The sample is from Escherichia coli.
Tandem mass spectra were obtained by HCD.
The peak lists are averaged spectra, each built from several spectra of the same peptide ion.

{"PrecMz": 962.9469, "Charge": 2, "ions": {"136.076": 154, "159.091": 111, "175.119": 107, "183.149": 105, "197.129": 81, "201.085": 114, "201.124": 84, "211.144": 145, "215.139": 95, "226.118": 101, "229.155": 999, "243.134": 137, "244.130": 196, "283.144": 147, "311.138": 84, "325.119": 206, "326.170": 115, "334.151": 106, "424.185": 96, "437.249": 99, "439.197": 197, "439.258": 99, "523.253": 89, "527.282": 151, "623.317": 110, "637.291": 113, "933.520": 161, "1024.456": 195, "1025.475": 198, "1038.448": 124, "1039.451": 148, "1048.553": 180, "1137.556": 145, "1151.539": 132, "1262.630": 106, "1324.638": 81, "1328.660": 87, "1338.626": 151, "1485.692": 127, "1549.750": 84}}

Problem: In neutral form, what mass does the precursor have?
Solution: 1923.879 Da = 2 × (m/z − 1.00728).

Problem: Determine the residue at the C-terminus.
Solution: Arginine [R].

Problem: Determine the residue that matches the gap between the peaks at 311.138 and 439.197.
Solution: Observed difference: 128.059. Matching residue: glutamine (Q). Residue mass: 128.059.

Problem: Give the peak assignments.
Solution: [(136.08, "immonium Y"), (159.09, "immonium W"), (175.12, "y1"), (283.14, "a2"), (311.14, "b2"), (437.25, "y3"), (439.20, "b3"), (623.32, "y5"), (1024.46, "y9"), (1025.48, "y9 iso1"), (1137.56, "y10")]

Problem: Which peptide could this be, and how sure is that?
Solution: FYQFW[Oxidation]INTADADVYR
Probability: 99%
Alternatives: none found

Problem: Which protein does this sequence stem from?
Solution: Tyrosine--tRNA ligase (tyrS, P0AGJ9), residues 256 to 270.

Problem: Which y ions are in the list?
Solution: y1, y3, y5, y9 and y10.

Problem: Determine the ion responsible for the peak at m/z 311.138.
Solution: The peak at m/z 311.138 is the ion b2, which here means the first 2 residues (FY), charge 1+.